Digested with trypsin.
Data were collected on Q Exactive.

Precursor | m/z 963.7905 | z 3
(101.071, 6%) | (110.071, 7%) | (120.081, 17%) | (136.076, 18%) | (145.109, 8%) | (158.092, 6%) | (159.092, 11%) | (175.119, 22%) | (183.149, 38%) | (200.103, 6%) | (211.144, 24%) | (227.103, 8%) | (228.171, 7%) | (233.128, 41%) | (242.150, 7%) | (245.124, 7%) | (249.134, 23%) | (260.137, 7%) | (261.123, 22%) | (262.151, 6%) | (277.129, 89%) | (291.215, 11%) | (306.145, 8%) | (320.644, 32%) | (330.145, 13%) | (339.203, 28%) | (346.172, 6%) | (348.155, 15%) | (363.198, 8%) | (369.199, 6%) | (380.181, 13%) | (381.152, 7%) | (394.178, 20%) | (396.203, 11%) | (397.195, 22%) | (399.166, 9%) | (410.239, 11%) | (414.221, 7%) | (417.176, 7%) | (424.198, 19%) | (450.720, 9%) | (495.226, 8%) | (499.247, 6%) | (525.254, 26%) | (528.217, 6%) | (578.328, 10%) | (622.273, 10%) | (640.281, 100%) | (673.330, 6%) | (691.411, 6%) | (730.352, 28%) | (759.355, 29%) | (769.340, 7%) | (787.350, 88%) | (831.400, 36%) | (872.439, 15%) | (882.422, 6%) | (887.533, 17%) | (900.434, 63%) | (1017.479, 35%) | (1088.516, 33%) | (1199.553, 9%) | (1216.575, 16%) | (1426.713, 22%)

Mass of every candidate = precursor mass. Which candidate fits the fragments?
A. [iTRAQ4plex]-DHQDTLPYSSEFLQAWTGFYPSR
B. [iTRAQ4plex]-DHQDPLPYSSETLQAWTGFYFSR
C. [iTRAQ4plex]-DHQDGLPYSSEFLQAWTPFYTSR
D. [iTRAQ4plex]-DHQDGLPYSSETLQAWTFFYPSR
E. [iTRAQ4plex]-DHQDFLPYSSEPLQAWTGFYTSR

Option: E; peptide: [iTRAQ4plex]-DHQDFLPYSSEPLQAWTGFYTSR.

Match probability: 0.99
Peaks accounted for:
640.281: b4
787.350: b5
900.434: b6
233.128: internal PY-CO
183.149: internal LP-CO
831.400: y7
1017.479: y8
1088.516: y9
320.644: b4++
759.355: a5
730.352: y6
339.203: internal PLQ
525.254: b3
211.144: internal LP
397.195: b2
1426.713: y12
261.123: internal PY
175.119: y1
394.178: b5++
136.076: imm(Y)
120.081: imm(F)
1216.575: y10
872.439: a6
348.155: internal PYS
330.145: internal PYS-H2O
410.239: internal PLQA
159.092: imm(W)
622.273: b4-H2O
450.720: b6++
1199.553: y10-NH3
227.103: internal EP
306.145: internal TGF
363.198: y3
145.109: whole tag
769.340: b5-H2O
381.152: internal HQD
242.150: internal LQ
245.124: y2-NH3
110.071: imm(H)
260.137: b1
101.071: imm(Q)
528.217: internal HQDF
262.151: y2
673.330: y5
346.172: y3-NH3
499.247: b7++
369.199: a2
158.092: y1-NH3
200.103: internal QA
882.422: b6-H2O